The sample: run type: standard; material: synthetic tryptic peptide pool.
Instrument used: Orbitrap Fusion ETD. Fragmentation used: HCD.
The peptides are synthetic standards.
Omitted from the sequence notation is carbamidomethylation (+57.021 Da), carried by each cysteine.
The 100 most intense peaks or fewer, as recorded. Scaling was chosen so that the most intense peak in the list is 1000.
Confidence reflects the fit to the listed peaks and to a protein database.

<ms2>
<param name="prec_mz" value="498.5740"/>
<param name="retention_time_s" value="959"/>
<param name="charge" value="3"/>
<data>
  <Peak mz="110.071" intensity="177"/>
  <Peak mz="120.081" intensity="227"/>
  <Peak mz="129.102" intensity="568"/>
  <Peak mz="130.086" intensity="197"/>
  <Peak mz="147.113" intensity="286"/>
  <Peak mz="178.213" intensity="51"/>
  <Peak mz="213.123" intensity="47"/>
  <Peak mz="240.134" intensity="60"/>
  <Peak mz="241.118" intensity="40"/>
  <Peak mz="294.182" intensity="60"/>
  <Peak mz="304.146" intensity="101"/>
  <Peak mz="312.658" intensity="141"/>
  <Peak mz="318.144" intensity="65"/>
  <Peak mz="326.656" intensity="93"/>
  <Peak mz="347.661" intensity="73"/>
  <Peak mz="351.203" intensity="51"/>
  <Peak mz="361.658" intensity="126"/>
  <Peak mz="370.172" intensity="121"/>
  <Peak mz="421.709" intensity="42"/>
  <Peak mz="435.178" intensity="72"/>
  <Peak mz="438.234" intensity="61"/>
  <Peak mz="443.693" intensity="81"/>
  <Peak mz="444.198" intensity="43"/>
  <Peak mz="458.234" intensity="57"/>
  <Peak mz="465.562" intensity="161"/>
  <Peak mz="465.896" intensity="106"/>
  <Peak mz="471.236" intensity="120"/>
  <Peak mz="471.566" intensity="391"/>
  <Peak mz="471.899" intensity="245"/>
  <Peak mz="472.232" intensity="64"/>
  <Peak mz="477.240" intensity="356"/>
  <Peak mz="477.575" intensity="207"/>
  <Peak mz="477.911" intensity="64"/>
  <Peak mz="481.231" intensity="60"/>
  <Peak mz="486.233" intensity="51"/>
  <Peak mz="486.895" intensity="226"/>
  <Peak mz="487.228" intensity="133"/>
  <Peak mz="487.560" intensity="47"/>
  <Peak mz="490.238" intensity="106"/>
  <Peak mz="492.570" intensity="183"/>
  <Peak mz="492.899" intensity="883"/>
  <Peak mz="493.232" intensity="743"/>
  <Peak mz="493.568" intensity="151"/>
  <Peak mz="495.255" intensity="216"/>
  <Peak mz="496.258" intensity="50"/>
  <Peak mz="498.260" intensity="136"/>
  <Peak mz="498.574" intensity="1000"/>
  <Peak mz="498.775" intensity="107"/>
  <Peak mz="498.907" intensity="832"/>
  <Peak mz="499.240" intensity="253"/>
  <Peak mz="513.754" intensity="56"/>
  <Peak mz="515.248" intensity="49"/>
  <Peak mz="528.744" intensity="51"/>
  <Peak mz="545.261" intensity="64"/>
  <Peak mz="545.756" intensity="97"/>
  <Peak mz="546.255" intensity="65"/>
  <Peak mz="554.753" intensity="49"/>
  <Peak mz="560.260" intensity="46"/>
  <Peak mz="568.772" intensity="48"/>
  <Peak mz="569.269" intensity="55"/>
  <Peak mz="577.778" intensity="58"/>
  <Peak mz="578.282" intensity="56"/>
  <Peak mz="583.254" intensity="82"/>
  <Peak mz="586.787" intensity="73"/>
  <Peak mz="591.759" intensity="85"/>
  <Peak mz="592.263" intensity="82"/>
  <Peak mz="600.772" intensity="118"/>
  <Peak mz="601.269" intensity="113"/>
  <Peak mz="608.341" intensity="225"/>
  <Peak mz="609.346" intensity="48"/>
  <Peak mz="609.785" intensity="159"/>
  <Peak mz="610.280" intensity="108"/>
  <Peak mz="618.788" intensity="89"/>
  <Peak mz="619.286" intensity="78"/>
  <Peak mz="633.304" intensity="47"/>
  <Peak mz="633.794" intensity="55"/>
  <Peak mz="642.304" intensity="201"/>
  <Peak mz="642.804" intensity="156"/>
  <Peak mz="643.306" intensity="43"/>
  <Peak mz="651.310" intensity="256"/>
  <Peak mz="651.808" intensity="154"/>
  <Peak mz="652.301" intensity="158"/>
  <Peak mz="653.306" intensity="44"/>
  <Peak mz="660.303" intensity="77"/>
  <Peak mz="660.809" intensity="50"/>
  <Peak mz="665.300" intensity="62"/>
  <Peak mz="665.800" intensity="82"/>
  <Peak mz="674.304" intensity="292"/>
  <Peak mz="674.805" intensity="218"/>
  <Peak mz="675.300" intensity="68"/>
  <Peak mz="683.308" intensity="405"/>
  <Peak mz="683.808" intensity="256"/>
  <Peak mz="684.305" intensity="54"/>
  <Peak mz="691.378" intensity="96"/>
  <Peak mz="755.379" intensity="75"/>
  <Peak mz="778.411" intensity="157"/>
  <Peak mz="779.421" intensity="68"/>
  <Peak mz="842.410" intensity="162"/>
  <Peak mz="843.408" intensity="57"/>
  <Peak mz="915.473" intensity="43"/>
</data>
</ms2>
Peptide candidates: {"KEEQHSM[Oxidation]LGSGFK": "99%"}
Modified residues: oxidation on M7 | Formula: C63H100N18O22S | Precursor mass error: +1.4 ppm | Intensity explained: 76% | Observed mass: 1492.700 Da
Peak assignments:
- precursor 3+, 498.574
- precursor-NH3 3+, 492.899
- precursor 3+ isotope, 498.907
- precursor-NH3 3+ isotope, 493.232
- y1-H2O, 129.102
- y12 2+, 683.308
- y5-H2O, 477.240
- b12 2+, 674.304
- y1, 147.113
- y12-CH4SO 2+, 651.310
- y12 2+ isotope, 683.808
- precursor 3+ 2nd isotope, 499.240
- immonium F, 120.081
- y6, 608.341
- b12 2+ isotope, 674.805
- y5, 495.255
- y1-NH3, 130.086
- precursor-H2O 3+, 492.570
- immonium H, 110.071
- y8, 842.410
- y11-H2O 2+, 609.785
- b5, 652.301
- y8-CH4SO, 778.411
- y12-CH4SO 2+ isotope, 651.808
- precursor-NH3 3+ 2nd isotope, 493.568
- b6-NH3 2+, 361.658
- b6 2+, 370.172
- b11 2+, 600.772
- b11 2+ isotope, 601.269
- y11-H2O 2+ isotope, 610.280
- y9 2+, 490.238
- y10-NH3 2+, 545.756
- y7-CH4SO, 691.378
- b5 2+, 326.656
- y11 2+, 618.788
- b11-H2O 2+, 591.759
- b12-NH3 2+, 665.800
- b11-H2O 2+ isotope, 592.263
- b7 2+, 443.693
- y11 2+ isotope, 619.286
- y7, 755.379
- y11-CH4SO 2+, 586.787
- b7-NH3 2+, 435.178
- b12 2+ 2nd isotope, 675.300
- y8-CH4SO isotope, 779.421
- b5-NH3 2+, 318.144
- y10-NH3 2+ isotope, 546.255
- y10-H2O 2+, 545.261
- b12-H2O 2+, 665.300
- y4, 438.234
- y2, 294.182
- y9-H2O 2+, 481.231
- b2-H2O, 240.134
- y8 isotope, 843.408
- y9-CH4SO 2+, 458.234
- y12 2+ 2nd isotope, 684.305
- y3, 351.203
- b9 2+, 528.744
- y5 isotope, 496.258
- b4, 515.248
- y6 isotope, 609.346
- b5 isotope, 653.306
- y9-CH4SO, 915.473
- b7 2+ isotope, 444.198
- y8 2+, 421.709
- b2-NH3, 241.118